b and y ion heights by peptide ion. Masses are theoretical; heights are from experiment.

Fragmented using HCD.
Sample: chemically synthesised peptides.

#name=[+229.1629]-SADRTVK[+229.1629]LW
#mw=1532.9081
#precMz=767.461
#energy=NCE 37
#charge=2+
│ m/e │ I │ assignment │
│ 317.202 │ 220 │ b1 │
│ 388.239 │ 130 │ b2 │
│ 503.266 │ 940 │ b3 │
│ 516.332 │ 860 │ y6++ │
│ 608.874 │ 1000 │ b7++ │
│ 609.364 │ 560 │ y8++ │
│ 659.367 │ 210 │ b4 │
│ 665.416 │ 620 │ b8++ │
│ 675.439 │ 320 │ y3 │
│ 760.415 │ 100 │ b5 │
│ 774.508 │ 280 │ y4 │
│ 859.484 │ 260 │ b6 │
│ 875.555 │ 490 │ y5 │
│ 1031.656 │ 580 │ y6 │
│ 1146.683 │ 210 │ y7 │
│ 1217.720 │ 130 │ y8 │
//

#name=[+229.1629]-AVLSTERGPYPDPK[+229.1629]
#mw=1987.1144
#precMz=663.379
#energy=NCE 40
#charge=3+
│ m/e │ I │ assignment │
│ 237.168 │ 10 │ y2++ │
│ 301.207 │ 180 │ b1 │
│ 376.276 │ 110 │ y1 │
│ 400.276 │ 140 │ b2 │
│ 473.328 │ 1000 │ y2 │
│ 493.795 │ 50 │ b7++ │
│ 513.360 │ 100 │ b3 │
│ 522.306 │ 10 │ b8++ │
│ 579.827 │ 20 │ y8++ │
│ 588.355 │ 20 │ y3 │
│ 600.392 │ 70 │ b4 │
│ 652.364 │ 30 │ b10++ │
│ 685.408 │ 80 │ y4 │
│ 701.440 │ 40 │ b5 │
│ 758.404 │ 320 │ b12++ │
│ 794.930 │ 10 │ y12++ │
│ 830.482 │ 50 │ b6 │
│ 844.464 │ 20 │ y13++ │
│ 1002.546 │ 20 │ y7 │
│ 1287.689 │ 50 │ y9 │
│ 1515.800 │ 20 │ b12 │
//

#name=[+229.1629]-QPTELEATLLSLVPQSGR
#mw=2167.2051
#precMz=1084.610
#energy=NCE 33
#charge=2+
│ m/e │ I │ assignment │
│ 175.119 │ 30 │ y1 │
│ 232.140 │ 20 │ y2 │
│ 358.229 │ 1000 │ b1 │
│ 544.284 │ 470 │ y5 │
│ 556.329 │ 30 │ b3 │
│ 643.352 │ 80 │ y6 │
│ 685.372 │ 150 │ b4 │
│ 756.436 │ 50 │ y7 │
│ 798.456 │ 80 │ b5 │
│ 843.468 │ 160 │ y8 │
│ 927.498 │ 130 │ b6 │
│ 956.552 │ 100 │ y9 │
│ 998.536 │ 70 │ b7 │
│ 1069.636 │ 70 │ y10 │
│ 1099.583 │ 60 │ b8 │
│ 1170.684 │ 60 │ y11 │
│ 1212.667 │ 50 │ b9 │
│ 1241.721 │ 110 │ y12 │
│ 1325.751 │ 50 │ b10 │
│ 1370.764 │ 60 │ y13 │
│ 1412.783 │ 20 │ b11 │
│ 1483.848 │ 40 │ y14 │
│ 1624.936 │ 30 │ b13 │
│ 1810.991 │ 130 │ y17 │
//

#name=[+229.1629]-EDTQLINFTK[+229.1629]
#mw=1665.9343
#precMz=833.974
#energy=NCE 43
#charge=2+
│ m/e │ I │ assignment │
│ 359.213 │ 380 │ b1 │
│ 376.276 │ 490 │ y1 │
│ 474.240 │ 1000 │ b2 │
│ 477.323 │ 370 │ y2 │
│ 575.287 │ 330 │ b3 │
│ 624.392 │ 210 │ y3 │
│ 703.346 │ 940 │ b4 │
│ 738.435 │ 290 │ y4 │
│ 816.430 │ 540 │ b5 │
│ 851.519 │ 130 │ y5 │
│ 929.514 │ 160 │ b6 │
│ 964.603 │ 60 │ y6 │
│ 1043.557 │ 130 │ b7 │
│ 1092.661 │ 20 │ y7 │
│ 1190.625 │ 30 │ b8 │
│ 1193.709 │ 20 │ y8 │
//

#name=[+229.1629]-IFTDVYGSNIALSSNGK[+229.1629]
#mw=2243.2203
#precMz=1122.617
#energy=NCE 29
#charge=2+
│ m/e │ I │ assignment │
│ 343.254 │ 580 │ b1 │
│ 376.276 │ 210 │ y1 │
│ 433.297 │ 280 │ y2 │
│ 490.323 │ 180 │ b2 │
│ 547.340 │ 130 │ y3 │
│ 591.370 │ 210 │ b3 │
│ 634.372 │ 220 │ y4 │
│ 706.397 │ 1000 │ b4 │
│ 721.404 │ 620 │ y5 │
│ 805.466 │ 600 │ b5 │
│ 834.488 │ 290 │ y6 │
│ 905.525 │ 490 │ y7 │
│ 968.529 │ 430 │ b6 │
│ 1018.609 │ 130 │ y8 │
│ 1025.551 │ 160 │ b7 │
│ 1112.583 │ 110 │ b8 │
│ 1132.652 │ 130 │ y9 │
│ 1219.684 │ 120 │ y10 │
│ 1226.625 │ 200 │ b9 │
│ 1276.706 │ 440 │ y11 │
│ 1339.710 │ 300 │ b10 │
│ 1410.747 │ 250 │ b11 │
│ 1439.769 │ 560 │ y12 │
│ 1523.831 │ 330 │ b12 │
│ 1538.838 │ 350 │ y13 │
│ 1653.865 │ 160 │ y14 │
│ 1754.912 │ 210 │ y15 │
│ 1901.981 │ 280 │ y16 │
//

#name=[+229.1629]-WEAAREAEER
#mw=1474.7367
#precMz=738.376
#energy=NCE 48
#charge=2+
│ m/e │ I │ assignment │
│ 175.119 │ 1000 │ y1 │
│ 304.162 │ 540 │ y2 │
│ 416.250 │ 280 │ b1 │
│ 422.237 │ 30 │ b5++ │
│ 433.204 │ 40 │ y3 │
│ 466.233 │ 40 │ y8++ │
│ 504.241 │ 170 │ y4 │
│ 545.292 │ 440 │ b2 │
│ 586.799 │ 20 │ b8++ │
│ 616.329 │ 270 │ b3 │
│ 633.284 │ 70 │ y5 │
│ 687.366 │ 170 │ b4 │
│ 789.385 │ 20 │ y6 │
//

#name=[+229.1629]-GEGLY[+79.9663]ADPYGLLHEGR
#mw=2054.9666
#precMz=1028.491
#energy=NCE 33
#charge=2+
│ m/e │ I │ assignment │
│ 175.119 │ 40 │ y1 │
│ 232.140 │ 100 │ y2 │
│ 287.192 │ 60 │ b1 │
│ 361.183 │ 40 │ y3 │
│ 416.234 │ 160 │ b2 │
│ 473.256 │ 60 │ b3 │
│ 498.242 │ 80 │ y4 │
│ 586.340 │ 70 │ b4 │
│ 611.326 │ 50 │ y5 │
│ 724.410 │ 20 │ y6 │
│ 781.432 │ 60 │ y7 │
│ 829.369 │ 40 │ b5 │
│ 900.407 │ 40 │ b6 │
│ 912.924 │ 20 │ b14++ │
│ 944.495 │ 10 │ y8 │
│ 1015.434 │ 740 │ b7 │
│ 1041.548 │ 1000 │ y9 │
│ 1156.575 │ 20 │ y10 │
│ 1227.612 │ 20 │ y11 │
│ 1275.550 │ 20 │ b9 │
│ 1332.571 │ 20 │ b10 │
│ 1445.655 │ 20 │ b11 │
│ 1470.641 │ 10 │ y12 │
│ 1558.739 │ 30 │ b12 │
│ 1640.747 │ 30 │ y14 │
//

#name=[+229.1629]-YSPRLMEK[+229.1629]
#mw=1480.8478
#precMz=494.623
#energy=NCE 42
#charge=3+
│ m/e │ I │ assignment │
│ 253.163 │ 20 │ y2++ │
│ 367.213 │ 270 │ b4++ │
│ 376.276 │ 720 │ y1 │
│ 393.234 │ 440 │ b1 │
│ 453.276 │ 40 │ y5++ │
│ 480.266 │ 1000 │ b2 │
│ 489.276 │ 60 │ b6++ │
│ 501.802 │ 140 │ y6++ │
│ 505.318 │ 690 │ y2 │
│ 545.318 │ 170 │ y7++ │
│ 553.797 │ 120 │ b7++ │
│ 636.359 │ 590 │ y3 │
│ 733.419 │ 20 │ b4 │
│ 749.443 │ 290 │ y4 │
//

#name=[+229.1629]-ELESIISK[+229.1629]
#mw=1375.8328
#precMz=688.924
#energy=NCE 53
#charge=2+
│ m/e │ I │ assignment │
│ 359.213 │ 1000 │ b1 │
│ 376.276 │ 130 │ y1 │
│ 463.308 │ 180 │ y2 │
│ 472.297 │ 310 │ b2 │
│ 576.392 │ 60 │ y3 │
│ 601.339 │ 500 │ b3 │
│ 688.371 │ 280 │ b4 │
│ 801.456 │ 20 │ b5 │
//

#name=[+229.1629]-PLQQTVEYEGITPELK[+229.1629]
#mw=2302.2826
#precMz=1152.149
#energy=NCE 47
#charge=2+
│ m/e │ I │ assignment │
│ 327.223 │ 150 │ b1 │
│ 376.276 │ 710 │ y1 │
│ 440.307 │ 1000 │ b2 │
│ 489.360 │ 410 │ y2 │
│ 558.329 │ 30 │ y8++ │
│ 568.366 │ 970 │ b3 │
│ 618.402 │ 60 │ y3 │
│ 696.424 │ 600 │ b4 │
│ 715.455 │ 400 │ y4 │
│ 797.472 │ 410 │ b5 │
│ 816.503 │ 70 │ y5 │
│ 896.540 │ 150 │ b6 │
│ 1025.583 │ 220 │ b7 │
│ 1188.646 │ 50 │ b8 │
│ 1317.689 │ 30 │ b9 │
//

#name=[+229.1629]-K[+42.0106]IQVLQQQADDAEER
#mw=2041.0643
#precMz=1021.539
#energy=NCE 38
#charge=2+
│ m/e │ I │ assignment │
│ 175.119 │ 420 │ y1 │
│ 304.162 │ 440 │ y2 │
│ 400.276 │ 1000 │ b1 │
│ 433.204 │ 30 │ y3 │
│ 504.241 │ 620 │ y4 │
│ 513.360 │ 340 │ b2 │
│ 619.268 │ 330 │ y5 │
│ 641.418 │ 470 │ b3 │
│ 734.295 │ 40 │ y6 │
│ 740.487 │ 270 │ b4 │
│ 805.332 │ 50 │ y7 │
│ 853.571 │ 130 │ b5 │
│ 933.391 │ 20 │ y8 │
│ 981.629 │ 50 │ b6 │
│ 1061.449 │ 20 │ y9 │
│ 1109.688 │ 20 │ b7 │
│ 1189.508 │ 20 │ y10 │
│ 1302.592 │ 40 │ y11 │
│ 1401.661 │ 20 │ y12 │
│ 1529.719 │ 10 │ y13 │
│ 1642.803 │ 10 │ y14 │
//